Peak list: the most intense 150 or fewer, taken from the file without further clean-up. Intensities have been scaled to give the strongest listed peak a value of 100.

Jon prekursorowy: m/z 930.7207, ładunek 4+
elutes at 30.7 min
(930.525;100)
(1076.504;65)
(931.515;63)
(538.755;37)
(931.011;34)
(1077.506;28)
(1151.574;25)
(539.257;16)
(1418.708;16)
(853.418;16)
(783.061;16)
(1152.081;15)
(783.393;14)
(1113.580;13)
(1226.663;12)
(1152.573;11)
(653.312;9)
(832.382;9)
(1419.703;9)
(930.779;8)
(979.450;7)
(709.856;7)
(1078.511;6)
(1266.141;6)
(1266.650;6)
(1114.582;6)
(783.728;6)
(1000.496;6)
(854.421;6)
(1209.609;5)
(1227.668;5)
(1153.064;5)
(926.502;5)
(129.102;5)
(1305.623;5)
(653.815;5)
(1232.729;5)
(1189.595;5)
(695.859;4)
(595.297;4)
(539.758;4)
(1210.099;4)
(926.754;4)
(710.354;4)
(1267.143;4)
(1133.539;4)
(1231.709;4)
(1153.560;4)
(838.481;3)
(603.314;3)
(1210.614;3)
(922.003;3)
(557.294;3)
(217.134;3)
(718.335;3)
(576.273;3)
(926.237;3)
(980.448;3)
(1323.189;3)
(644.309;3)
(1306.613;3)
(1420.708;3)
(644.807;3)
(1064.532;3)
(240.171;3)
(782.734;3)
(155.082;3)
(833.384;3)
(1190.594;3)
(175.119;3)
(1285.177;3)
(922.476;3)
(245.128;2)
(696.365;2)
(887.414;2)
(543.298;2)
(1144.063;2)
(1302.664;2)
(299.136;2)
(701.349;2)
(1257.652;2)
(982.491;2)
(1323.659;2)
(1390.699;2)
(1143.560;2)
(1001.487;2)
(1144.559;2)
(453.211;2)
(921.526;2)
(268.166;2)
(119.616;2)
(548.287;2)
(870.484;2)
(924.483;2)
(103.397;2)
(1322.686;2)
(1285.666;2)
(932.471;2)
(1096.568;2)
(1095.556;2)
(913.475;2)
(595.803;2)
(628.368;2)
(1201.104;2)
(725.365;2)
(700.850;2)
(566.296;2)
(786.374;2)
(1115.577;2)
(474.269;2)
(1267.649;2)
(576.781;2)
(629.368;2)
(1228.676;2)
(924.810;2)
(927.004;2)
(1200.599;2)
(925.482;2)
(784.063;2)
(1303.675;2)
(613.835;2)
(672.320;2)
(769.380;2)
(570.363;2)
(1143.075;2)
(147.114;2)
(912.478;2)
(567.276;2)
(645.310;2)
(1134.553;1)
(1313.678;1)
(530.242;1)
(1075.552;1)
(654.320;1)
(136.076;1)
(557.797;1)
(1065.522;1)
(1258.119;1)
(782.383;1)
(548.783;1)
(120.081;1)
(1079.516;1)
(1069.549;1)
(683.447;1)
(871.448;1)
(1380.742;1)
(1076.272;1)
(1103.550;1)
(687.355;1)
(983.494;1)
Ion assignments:
y1 +R: 175.119
y4 +EAV: 474.269
y5 +E: 603.314
y6 +D: 718.335
y7 +N: 832.382
y8 +F: 979.450
y9 +P: 1076.504
y9^2+: 538.755
y10 +I: 1189.595
y10^2+: 595.297
y11 +L: 1302.664
y20^2+: 1151.574
y23^2+ +PGI: 1285.177
b8: 725.365
b9 +G: 782.383
b10 +A: 853.418
b13^2+ +PNS: 576.273
b15 +PG: 1305.623
b15^2+: 653.312
b16 +I: 1418.708
b16^2+: 709.856
b25^2+: 1209.609
b26^2+ +L: 1266.141
b27^2+ +I: 1322.686
y9-NH3^2+: 530.242
y15-NH3^2+: 871.448
b11-H2O: 932.471
b13-H2O: 1133.539
b13-H2O^2+: 567.276
b15-H2O^2+: 644.309
b16-H2O^2+: 700.850
b16-NH3^2+: 701.349
b25-H2O^2+: 1200.599
b27-H2O^2+: 1313.678
internal PG: 155.082
internal PF-CO: 217.134
internal PF: 245.128
internal PGI: 268.166
internal PNS: 299.136
internal PNSPG: 453.211
internal PNSPGI: 566.296
internal PEDTTK: 672.320
imm. F: 120.081
y9^2+ isotope: 539.257
y9^2+ 2nd isotope: 539.758
y10^2+ isotope: 595.803
b15-H2O^2+ isotope: 644.807
b15-H2O^2+ 2nd isotope: 645.310
b15^2+ isotope: 653.815
b15^2+ 2nd isotope: 654.320
b16^2+ isotope: 710.354
y7 isotope: 833.384
b10 isotope: 854.421
y8 isotope: 980.448
y9 isotope: 1077.506
y9 2nd isotope: 1078.511
y9 3rd isotope: 1079.516
y20^2+ isotope: 1152.081
y20^2+ 2nd isotope: 1152.573
y10 isotope: 1190.594
b25-H2O^2+ isotope: 1201.104
b26^2+ isotope: 1266.650
b26^2+ 2nd isotope: 1267.143
b26^2+ 3rd isotope: 1267.649
y11 isotope: 1303.675
b27^2+ isotope: 1323.189
b16 isotope: 1419.703
b16 2nd isotope: 1420.708
Call: TGSGALTHGAPNSPGIPEDTTKNTLLIPFNDEEAVR
How sure: highly likely, 90%
Mods: none | Formula: C160H255N45O57 | Calculated monoisotopic mass: 3718.8438 Da | Mass error: +2.6 ppm | Bond coverage: 15 of 35 | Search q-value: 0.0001 | Organism: Methanococcus maripaludis

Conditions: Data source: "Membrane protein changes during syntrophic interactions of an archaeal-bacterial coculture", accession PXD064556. The study's record names Nitratidesulfovibrio vulgaris str. Hildenborough and Methanococcus maripaludis S2. Conditions of this sample: treatment: monoculture; material: whole cells; medium: CCMA medium, anaerobic, 37 °C; time: stationary phase. The digest was prepared with trypsin. MS2 spectra: HCD, acquired on Orbitrap Exploris 480.